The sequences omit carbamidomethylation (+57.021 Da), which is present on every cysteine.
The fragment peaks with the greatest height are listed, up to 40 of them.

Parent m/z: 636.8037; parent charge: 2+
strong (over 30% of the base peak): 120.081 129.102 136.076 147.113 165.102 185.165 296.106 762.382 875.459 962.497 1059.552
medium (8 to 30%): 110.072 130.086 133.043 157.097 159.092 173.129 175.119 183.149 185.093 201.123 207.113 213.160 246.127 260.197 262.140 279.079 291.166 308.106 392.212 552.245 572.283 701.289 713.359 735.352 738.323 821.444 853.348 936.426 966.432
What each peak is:
147.113 → y1
260.197 → y2
821.444 → y7
129.102 → y1-H2O
130.086 → y1-NH3
133.043 → a1
296.106 → a2
136.076 → imm Y
Leading candidate: CYQSLTEMLK
Conf.: 0.75
Other possibilities: HRLSDELCDK (confidence 0.05)
More than one peptide fits the precursor and some of the fragments.
Precursor neutral mass: 1271.593 Da

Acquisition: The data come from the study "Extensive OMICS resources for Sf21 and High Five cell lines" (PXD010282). The study's record names Spodoptera frugiperda and Trichoplusia ni. Recorded for this sample: strain: Sf21; material: cells; extract: tryptic peptides, high pH reversed-phase prefractionated; method: MaxQuant Andromeda peak list, HCD FTMS. Protein digestion was performed with trypsin. These are deconvoluted peaks, so an ion of higher charge, the precursor included, can appear at its 1+ m/z.